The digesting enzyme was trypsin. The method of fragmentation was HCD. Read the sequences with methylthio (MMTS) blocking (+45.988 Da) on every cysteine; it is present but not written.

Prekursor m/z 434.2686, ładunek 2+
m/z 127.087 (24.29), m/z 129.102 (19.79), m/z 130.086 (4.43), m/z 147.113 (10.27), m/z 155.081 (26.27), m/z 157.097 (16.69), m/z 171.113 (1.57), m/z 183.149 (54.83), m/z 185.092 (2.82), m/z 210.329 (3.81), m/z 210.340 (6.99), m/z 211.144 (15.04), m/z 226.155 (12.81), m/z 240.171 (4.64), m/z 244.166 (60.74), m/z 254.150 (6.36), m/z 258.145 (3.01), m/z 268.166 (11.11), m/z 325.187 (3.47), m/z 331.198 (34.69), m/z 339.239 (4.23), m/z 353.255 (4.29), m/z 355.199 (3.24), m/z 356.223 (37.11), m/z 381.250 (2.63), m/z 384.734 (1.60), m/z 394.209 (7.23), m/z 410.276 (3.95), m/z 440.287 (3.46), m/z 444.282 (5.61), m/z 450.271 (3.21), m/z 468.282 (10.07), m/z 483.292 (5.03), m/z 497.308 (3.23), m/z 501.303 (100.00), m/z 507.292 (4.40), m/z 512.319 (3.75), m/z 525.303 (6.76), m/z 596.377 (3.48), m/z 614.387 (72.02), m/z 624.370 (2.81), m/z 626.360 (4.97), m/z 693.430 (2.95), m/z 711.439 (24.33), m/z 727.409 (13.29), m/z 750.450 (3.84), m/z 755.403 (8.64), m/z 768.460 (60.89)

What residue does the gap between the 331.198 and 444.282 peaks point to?
A difference of 113.084 is observed; it matches leucine or isoleucine (L/I), residue mass 113.084.

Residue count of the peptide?
9 amino acid residues.

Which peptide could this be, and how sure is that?
#1 VGPLGLSPK (prob. 99%)

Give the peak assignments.
147.113 -> y1, 244.166 -> y2, 331.198 -> y3, 444.282 -> y4, 501.303 -> y5, 614.387 -> y6, 711.439 -> y7, 356.223 -> y7^2+, 768.460 -> y8, 384.734 -> y8^2+, 157.097 -> b2, 254.150 -> b3, 624.370 -> b7, 130.086 -> y1-NH3, 483.292 -> y5-H2O, 596.377 -> y6-H2O, 693.430 -> y7-H2O, 750.450 -> y8-H2O, 129.102 -> a2, 226.155 -> a3, 127.087 -> int(GP-CO), 155.081 -> int(GP), 171.113 -> int(LG), 183.149 -> int(PL-CO), 185.092 -> int(SP), 211.144 -> int(PL), 258.145 -> int(GLS), 268.166 -> int(GPL), 325.187 -> int(GPLG), 355.199 -> int(GLSP), 381.250 -> int(PLGL), 468.282 -> int(PLGLS)

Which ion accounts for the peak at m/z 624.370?
That's b7 at m/z 624.370, in other words the first 7 residues (VGPLGLS), charge 1+.

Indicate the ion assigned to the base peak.
The identity of the m/z 501.303 peak is y5: the last 5 residues (GLSPK), charge 1+.

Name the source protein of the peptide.
Large ribosomal subunit protein uL11 (rpl-12, P61866, Caenorhabditis elegans), residues 32 to 40.